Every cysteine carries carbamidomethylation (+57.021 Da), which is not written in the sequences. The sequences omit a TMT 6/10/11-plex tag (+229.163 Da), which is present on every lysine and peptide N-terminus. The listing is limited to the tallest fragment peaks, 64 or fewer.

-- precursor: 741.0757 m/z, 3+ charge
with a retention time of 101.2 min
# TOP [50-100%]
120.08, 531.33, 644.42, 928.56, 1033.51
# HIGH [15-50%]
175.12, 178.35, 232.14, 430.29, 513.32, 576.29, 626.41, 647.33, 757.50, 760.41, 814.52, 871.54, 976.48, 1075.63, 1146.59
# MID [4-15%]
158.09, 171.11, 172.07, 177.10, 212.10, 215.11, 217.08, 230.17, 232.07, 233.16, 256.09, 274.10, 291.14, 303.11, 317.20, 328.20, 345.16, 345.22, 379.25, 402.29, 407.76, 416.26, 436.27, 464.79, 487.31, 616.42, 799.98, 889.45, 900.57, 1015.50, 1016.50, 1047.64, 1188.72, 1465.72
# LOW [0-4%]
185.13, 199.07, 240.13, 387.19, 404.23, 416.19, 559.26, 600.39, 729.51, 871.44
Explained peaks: 120.08 (Imm-F), 158.09 (y1-NH3), 171.11 (int. IG), 172.07 (int. GGG), 175.12 (y1), 185.13 (int. LA), 199.07 (int. SE-H2O), 215.11 (y2-NH3), 217.08 (int. SE), 230.17 (tag ion), 232.07 (int. AC), 232.14 (y2), 256.09 (int. GSE-H2O), 274.10 (int. GSE), 303.11 (int. ACA), 317.20 (b1), 328.20 (y3-NH3), 345.16 (int. LAC), 345.22 (y3), 387.19 (int. LGSE), 402.29 (a2), 416.19 (int. LACA), 416.26 (y4), 430.29 (b2), 513.32 (b3-H2O), 531.33 (b3), 559.26 (y5-NH3), 576.29 (y5), 616.42 (a4), 626.41 (b4-H2O), 644.42 (b4), 647.33 (y6), 729.51 (a5), 757.50 (b5), 760.41 (y7), 814.52 (b6), 871.44 (y8-H2O), 871.54 (b7), 889.45 (y8), 900.57 (a8), 928.56 (b8), 976.48 (y9), 1015.50 (y10-H2O), 1016.50 (y10-H2O isotope), 1033.51 (y10), 1047.64 (a9), 1075.63 (b9), 1146.59 (y11), 1188.72 (b10)
Proposed peptide: SITIIGGGFLGSELACALGR
Chance of being right: 99%
Other contenders: none in contention
Modifications: only the fixed ones
Error: -3.9 ppm
Share of listed intensity explained: 90%
Backbone bonds with an ion: 19 of 19
Species: Homo sapiens
Measured neutral mass: 2220.205 Da

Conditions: The study covers Homo sapiens and Mus musculus. Digested with trypsin. Instrument: LTQ Orbitrap, HCD.